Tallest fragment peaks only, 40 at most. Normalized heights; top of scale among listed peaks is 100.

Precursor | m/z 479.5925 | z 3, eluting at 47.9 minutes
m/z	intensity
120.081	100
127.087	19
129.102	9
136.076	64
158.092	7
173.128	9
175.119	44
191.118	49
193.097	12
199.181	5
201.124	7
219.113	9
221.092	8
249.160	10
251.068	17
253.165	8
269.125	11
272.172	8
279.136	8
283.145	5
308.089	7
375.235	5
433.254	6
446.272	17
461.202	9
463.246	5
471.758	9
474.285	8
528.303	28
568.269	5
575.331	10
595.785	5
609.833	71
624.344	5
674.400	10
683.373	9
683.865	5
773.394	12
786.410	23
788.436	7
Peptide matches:
1. AFYLRPQDATVR, probability 0.99
Precursor error: -1.1 ppm
Explained intensity: 69%
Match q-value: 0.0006
Protein: Uncharacterized protein (PTSG_01927, F2TZC9)
Protein's organism: Salpingoeca rosetta
Fragment ions:
120.081	100	imm. F
127.087	19	?
129.102	9	?
136.076	64	imm. Y
158.092	7	y1-NH3
173.128	9	internal-TV-CO
175.119	44	y1
191.118	49	a2
193.097	12	?
199.181	5	?
201.124	7	internal-TV
219.113	9	b2
221.092	8	?
249.160	10	?
251.068	17	?
253.165	8	?
269.125	11	?
272.172	8	?
279.136	8	?
283.145	5	?
308.089	7	?
375.235	5	y3
433.254	6	internal-YLR
446.272	17	y4
461.202	9	?
463.246	5	y8-NH3++
471.758	9	y8++
474.285	8	?
528.303	28	y9++
568.269	5	?
575.331	10	?
595.785	5	?
609.833	71	y10++
624.344	5	?
674.400	10	?
683.373	9	y11++
683.865	5	?
773.394	12	?
786.410	23	y7
788.436	7	?

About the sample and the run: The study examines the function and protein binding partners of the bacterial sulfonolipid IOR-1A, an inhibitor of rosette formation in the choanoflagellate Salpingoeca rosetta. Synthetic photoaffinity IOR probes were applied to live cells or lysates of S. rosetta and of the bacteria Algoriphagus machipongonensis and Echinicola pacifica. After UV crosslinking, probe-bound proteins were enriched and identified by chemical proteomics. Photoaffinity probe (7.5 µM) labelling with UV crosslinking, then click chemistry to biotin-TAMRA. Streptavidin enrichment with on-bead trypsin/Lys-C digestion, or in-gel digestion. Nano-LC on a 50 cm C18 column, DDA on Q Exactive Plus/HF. The enzyme used for digestion was trypsin.